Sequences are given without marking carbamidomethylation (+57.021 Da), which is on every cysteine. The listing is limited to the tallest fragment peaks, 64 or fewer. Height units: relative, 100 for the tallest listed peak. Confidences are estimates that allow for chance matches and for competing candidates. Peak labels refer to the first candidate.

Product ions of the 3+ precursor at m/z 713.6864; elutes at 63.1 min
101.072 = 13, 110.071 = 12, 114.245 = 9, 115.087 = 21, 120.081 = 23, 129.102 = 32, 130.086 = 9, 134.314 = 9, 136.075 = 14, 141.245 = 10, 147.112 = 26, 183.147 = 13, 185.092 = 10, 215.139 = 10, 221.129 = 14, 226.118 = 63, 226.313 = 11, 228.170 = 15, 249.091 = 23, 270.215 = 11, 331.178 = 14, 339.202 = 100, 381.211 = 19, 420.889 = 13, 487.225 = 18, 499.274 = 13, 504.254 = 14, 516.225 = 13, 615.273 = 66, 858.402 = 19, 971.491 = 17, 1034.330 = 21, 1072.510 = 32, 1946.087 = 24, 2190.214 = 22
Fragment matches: 147.112 is y1, 381.211 is y3, 858.402 is y8, 971.491 is y9, 487.225 is b4, 615.273 is b5, 129.102 is y1-18, 130.086 is y1-17, 249.091 is a2, 339.202 is internal PLQ, 101.072 is immonium Q, 136.075 is immonium Y
Best hit: M(+15.99)EPLQPQVQTLTSM(+15.99)AAYAK 90%
Formula: C92H151N23O31S2; Monoisotopic mass: 2138.0388 Da; Error: -0.7 ppm; Matched intensity: 47%; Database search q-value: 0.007; From protein: Dynein heavy chain at 62B (Dhc62B, Q7KVA7); Protein positions: 356-374; Precursor neutral mass: 2138.037 Da; Residues the ladder does not order: M1-L4, P6-T10, T12-A16, Y17-A18

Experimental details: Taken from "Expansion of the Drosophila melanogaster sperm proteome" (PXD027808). Source organism: Drosophila melanogaster. The sample: strain: w1118; material: sperm from seminal vesicles; time: 7 days old; medium: cornmeal medium. The peptides come from proteins digested with trypsin. Instrument of acquisition: Q Exactive.